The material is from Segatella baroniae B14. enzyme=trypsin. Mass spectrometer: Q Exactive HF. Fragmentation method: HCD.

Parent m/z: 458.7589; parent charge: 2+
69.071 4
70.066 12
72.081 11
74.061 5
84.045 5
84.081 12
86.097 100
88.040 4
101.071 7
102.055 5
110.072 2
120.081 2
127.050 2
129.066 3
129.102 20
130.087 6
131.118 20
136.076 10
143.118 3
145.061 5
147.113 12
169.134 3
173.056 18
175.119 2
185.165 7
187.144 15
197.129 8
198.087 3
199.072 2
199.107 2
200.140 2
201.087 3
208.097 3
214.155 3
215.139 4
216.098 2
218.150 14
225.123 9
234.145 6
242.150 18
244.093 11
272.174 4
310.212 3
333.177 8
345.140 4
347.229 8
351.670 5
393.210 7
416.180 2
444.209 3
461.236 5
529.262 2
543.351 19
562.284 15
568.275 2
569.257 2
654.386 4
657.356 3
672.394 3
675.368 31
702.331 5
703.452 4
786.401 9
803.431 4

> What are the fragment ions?
mz,ion
147.113,y1
218.150,y2
333.177,y3
461.236,y4
562.284,y5
675.368,y6
803.431,y7
242.150,b2
129.102,y1-18
130.087,y1-17
200.140,y2-18
444.209,y4-17
657.356,y6-18
786.401,y7-17
393.210,y7-18^2
225.123,b2-17
214.155,a2
187.144,internal LT-28
197.129,internal LT-18
215.139,internal LT
216.098,internal QD-28
244.093,internal QD
345.140,internal TQD
416.180,internal TQDA
74.061,imm. T
84.045,imm. Q-17
84.081,imm. K-17
86.097,imm. L/I
88.040,imm. D
101.071,imm. Q

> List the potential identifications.
IQLTQDAK - 99%

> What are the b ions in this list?
b2.

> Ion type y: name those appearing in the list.
y1, y2, y3, y4, y5, y6 and y7.